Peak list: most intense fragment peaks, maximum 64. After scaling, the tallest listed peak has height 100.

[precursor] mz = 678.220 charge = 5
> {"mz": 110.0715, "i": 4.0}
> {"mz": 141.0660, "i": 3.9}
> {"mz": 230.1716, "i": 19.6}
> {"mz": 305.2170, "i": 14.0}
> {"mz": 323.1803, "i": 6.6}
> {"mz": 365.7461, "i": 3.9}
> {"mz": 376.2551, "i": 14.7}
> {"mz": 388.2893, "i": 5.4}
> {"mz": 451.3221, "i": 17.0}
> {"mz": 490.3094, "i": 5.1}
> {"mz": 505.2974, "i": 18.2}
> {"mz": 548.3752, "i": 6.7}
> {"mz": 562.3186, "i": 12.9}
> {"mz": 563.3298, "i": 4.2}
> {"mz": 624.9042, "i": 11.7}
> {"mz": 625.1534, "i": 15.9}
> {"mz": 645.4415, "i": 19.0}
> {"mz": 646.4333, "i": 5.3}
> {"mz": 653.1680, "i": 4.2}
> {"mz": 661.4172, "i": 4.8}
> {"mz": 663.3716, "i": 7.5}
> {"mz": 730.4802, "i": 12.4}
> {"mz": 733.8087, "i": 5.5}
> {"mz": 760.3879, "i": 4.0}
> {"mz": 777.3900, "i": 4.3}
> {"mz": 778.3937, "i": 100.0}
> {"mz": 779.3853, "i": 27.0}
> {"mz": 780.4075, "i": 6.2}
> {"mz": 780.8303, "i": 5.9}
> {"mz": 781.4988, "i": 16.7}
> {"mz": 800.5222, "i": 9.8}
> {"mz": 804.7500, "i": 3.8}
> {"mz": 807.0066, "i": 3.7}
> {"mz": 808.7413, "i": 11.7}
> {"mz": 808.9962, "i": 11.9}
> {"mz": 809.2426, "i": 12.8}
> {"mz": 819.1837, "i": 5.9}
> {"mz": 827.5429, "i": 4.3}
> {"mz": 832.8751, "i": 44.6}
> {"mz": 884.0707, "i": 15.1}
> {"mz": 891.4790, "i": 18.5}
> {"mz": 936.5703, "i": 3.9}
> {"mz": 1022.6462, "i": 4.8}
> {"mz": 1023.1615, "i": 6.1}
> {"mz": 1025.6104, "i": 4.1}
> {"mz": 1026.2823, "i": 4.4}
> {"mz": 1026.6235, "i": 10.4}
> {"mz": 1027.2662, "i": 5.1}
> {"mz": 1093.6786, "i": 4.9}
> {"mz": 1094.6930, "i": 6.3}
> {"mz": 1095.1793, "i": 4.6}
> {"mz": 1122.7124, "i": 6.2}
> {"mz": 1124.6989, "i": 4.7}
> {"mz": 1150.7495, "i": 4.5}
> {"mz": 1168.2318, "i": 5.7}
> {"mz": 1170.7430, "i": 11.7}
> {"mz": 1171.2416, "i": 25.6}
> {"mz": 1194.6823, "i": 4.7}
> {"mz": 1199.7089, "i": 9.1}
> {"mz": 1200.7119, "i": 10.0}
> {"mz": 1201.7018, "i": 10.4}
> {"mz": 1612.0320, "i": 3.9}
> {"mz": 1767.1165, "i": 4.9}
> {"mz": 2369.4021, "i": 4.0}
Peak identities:
cleaved tag	305.2170
b1	376.2551
y1	451.3221
b2	505.2974
y2	548.3752
b3	562.3186
y3	645.4415
b4	663.3716
internal PTVK[+304.2071]	730.4802
y11^3+	733.8087
b5-18	760.3879
b5	778.3937
y13^3+	800.5222
y14^3+	832.8751
y10^2+	884.0707
b6	891.4790
y7	1124.6989
y10	1767.1165
Sequence: [+304.2071]-AEGTDIPTVK[+304.2071]PLK[+304.2071]PRPEPPK[+304.2071]
ID confidence: 0.99
Formula: C130[13C]28H264N30[15N]8O41
Monoisotopic mass: 3386.0443 Da
Bond coverage: 13 of 19
Protein match: Zinc finger C2HC domain-containing protein 1A (Zc2hc1a, Q8BJH1)
Observed mass: 3386.064 Da

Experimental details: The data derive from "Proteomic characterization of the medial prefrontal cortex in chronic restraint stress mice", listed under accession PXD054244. The sample was taken from Mus musculus. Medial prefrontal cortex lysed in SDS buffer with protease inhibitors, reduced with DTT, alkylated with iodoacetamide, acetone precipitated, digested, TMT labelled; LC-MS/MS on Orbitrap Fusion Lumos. The sample: material: medial prefrontal cortex. Cleavage enzyme: trypsin. Spectra were acquired on Orbitrap Fusion Lumos.